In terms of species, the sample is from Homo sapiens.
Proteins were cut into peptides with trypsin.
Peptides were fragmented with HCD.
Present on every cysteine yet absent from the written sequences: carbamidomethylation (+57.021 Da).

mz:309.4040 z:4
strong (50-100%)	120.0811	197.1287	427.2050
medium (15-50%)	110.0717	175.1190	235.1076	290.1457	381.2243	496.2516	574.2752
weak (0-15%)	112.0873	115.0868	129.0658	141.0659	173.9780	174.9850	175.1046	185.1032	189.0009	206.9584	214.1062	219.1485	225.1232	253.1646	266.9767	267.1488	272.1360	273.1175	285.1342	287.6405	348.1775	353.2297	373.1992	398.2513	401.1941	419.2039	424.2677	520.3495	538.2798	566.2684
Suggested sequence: ELRDFFHDR
Estimated confidence: 99%
Could also be: none found
Modifications: none; Formula: C55H79N17O16; Theoretical neutral mass: 1233.5891 Da; Bond coverage: 4 of 8; Observed mass: 1233.587 Da
Identified fragments:
110.0717,imm(H)
112.0873,imm(R-NH3)
120.0811,imm(F)
175.1190,y1
214.1062,y3 2+
225.1232,b2-H2O
272.1360,y2-H2O
273.1175,y2-NH3
285.1342,FH internal
287.6405,y4 2+
290.1457,y2
381.2243,b3-H2O
419.2039,RDF internal
427.2050,y3
496.2516,b4-H2O
566.2684,RDFF internal
574.2752,y4